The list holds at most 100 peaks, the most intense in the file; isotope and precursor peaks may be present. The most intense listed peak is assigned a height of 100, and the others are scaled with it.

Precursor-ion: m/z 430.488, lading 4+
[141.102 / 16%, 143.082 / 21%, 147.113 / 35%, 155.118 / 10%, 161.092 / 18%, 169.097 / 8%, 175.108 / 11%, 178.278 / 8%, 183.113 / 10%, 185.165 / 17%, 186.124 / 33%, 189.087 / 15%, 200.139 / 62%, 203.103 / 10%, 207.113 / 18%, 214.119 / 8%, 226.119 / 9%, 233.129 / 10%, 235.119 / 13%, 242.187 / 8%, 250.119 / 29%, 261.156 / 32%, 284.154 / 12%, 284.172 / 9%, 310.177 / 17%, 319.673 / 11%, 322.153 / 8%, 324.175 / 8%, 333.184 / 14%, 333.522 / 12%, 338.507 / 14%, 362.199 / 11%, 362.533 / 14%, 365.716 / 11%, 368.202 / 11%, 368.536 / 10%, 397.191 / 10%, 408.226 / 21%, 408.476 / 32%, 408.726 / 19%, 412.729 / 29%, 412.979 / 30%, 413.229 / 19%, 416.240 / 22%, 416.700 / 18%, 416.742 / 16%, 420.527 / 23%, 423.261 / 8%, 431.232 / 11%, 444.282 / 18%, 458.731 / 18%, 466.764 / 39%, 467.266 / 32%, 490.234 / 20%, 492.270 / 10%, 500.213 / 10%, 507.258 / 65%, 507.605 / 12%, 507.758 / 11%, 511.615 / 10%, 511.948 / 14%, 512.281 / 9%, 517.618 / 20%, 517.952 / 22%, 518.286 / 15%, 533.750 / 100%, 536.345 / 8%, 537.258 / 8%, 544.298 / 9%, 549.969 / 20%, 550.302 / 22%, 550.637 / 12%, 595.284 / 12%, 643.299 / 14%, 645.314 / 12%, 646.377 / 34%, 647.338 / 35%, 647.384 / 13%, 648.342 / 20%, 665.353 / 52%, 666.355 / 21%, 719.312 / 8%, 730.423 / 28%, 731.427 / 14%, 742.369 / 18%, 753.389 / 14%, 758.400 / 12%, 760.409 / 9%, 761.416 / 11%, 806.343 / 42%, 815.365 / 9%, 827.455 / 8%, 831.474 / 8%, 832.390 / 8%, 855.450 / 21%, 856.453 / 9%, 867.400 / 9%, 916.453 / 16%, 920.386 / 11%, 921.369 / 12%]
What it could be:
1. APSRNGMVLKPHFHK 90%
Modified residues: none; Chemical formula: C77H123N25O18S; Monoisotopic mass: 1717.9199 Da; Cleavages seen: 5 of 14; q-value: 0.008; Protein's organism: Homo sapiens; Measured neutral mass: 1717.923 Da; Stretches of unproven order: S3-K10, P11-F13
Peak labels: 141.102: a2 | 147.113: y1 | 169.097: b2 | 284.172: y2 | 333.184: y5++ | 412.729: y14++++ | 412.979: y14++++ isotope | 413.229: y3-H2O | 517.618: y13+++ | 517.952: y13+++ isotope | 518.286: y13+++ 2nd isotope | 549.969: y14+++ | 550.302: y14+++ isotope | 550.637: y14+++ 2nd isotope | 665.353: y5 | 666.355: y5 isotope

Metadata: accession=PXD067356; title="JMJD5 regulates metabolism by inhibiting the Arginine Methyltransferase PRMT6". Organisms in this study: Homo sapiens and Mus musculus. The protease here was trypsin. How were the spectra acquired? On Orbitrap Fusion Lumos, using HCD.